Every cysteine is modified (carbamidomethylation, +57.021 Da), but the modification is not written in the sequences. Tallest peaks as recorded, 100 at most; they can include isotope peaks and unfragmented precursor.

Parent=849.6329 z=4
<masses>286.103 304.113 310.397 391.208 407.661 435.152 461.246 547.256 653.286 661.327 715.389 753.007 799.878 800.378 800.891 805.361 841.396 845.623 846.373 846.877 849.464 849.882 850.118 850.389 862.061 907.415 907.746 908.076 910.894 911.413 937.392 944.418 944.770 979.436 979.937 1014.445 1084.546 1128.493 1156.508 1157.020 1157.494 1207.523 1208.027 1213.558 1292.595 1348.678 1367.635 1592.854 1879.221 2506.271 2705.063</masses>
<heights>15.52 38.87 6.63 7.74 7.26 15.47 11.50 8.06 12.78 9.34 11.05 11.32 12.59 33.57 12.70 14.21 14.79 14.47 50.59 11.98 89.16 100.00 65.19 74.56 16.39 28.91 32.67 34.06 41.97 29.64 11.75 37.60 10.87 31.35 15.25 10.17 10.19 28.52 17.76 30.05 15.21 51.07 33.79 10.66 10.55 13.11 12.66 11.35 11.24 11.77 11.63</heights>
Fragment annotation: y(4) = 461.246; y(6) +AE = 661.327; y(14)++ = 846.373; y(15)++ +E = 910.894; y(16)++ +H = 979.436; y(16)+++ = 653.286; y(20)++ = 1156.508; y(24)+++ = 907.415; b(3) +SSE = 304.113; b(4) +M = 435.152; b(13) = 1367.635; b(3)-H2O = 286.103; y(14)++ iso1 = 846.877; y(24)+++ iso1 = 907.746; y(24)+++ iso2 = 908.076; y(16)++ iso1 = 979.937
Possible sequences:
- SSEMIQHGITGPEAHEMCRPEEVEAEATNR [90%]
Formula: C137H219N43O52S3
Calculated monoisotopic mass: 3394.4976 Da
Error: +1.4 ppm
Explained intensity: 31%
Bond coverage: 10 of 29

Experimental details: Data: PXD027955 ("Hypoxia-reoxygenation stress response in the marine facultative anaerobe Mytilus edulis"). Sample from Mytilus edulis. The sample: material: digestive gland mitochondria; extract: phosphoprotein enrichment; treatment: hypoxia-reoxygenation (10 min anoxia, 15 min reoxygenation). The protease used was trypsin. The peptides were measured on Q Exactive.